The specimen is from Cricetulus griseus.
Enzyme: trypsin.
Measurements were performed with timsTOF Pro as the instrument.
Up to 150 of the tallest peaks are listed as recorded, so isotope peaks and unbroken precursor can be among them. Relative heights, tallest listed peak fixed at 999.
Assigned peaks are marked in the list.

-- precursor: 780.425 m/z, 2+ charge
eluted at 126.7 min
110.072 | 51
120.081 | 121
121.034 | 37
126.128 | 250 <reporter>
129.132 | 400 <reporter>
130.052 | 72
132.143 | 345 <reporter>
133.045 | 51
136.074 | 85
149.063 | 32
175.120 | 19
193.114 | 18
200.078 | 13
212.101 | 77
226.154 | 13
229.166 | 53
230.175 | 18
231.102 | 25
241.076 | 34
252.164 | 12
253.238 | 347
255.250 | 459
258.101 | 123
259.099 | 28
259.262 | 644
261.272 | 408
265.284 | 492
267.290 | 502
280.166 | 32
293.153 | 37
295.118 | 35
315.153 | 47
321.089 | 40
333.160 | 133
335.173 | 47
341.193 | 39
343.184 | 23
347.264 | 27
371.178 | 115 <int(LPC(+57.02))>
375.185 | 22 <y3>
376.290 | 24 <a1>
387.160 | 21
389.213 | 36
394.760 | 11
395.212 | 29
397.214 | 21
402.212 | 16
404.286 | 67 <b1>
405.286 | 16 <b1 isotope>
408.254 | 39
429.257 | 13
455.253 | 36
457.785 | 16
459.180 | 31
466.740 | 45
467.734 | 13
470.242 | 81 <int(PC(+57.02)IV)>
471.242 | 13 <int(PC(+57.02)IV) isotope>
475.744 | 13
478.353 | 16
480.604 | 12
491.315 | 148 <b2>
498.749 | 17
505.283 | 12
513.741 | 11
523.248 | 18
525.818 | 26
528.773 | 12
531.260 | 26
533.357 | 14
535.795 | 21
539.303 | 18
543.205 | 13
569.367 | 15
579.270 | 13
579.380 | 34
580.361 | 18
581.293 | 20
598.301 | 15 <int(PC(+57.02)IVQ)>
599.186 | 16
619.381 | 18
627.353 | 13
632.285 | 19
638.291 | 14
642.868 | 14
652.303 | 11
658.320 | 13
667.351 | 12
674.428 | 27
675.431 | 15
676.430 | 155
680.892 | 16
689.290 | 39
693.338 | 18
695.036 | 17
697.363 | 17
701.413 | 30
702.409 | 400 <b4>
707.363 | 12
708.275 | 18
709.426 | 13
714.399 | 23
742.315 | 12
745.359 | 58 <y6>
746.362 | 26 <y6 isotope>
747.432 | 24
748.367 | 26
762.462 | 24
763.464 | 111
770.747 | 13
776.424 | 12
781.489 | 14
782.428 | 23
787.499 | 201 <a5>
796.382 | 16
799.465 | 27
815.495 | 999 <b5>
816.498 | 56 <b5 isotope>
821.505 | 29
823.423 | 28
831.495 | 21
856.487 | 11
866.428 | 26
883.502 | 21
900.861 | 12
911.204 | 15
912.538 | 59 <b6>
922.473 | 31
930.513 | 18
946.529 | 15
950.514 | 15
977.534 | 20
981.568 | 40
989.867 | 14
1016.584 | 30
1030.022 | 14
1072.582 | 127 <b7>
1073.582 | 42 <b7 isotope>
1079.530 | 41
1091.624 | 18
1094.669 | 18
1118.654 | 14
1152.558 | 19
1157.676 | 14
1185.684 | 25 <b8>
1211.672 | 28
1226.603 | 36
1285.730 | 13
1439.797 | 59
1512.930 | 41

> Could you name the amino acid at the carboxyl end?
E, glutamate.

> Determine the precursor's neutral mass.
By the relation M = (m/z − 1.00728) × 2, M is 1558.835 Da.

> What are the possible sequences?
(+304.21)-VSPNLPC(+57.02)IVQE
Match confidence: good

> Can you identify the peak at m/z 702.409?
The peak at m/z 702.409 belongs to b4, i.e. the first 4 residues (VSPN), charge 1+.

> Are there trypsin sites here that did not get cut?
The peptide contains none.

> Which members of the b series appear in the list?
b1, b2, b4, b5, b6, b7 and b8.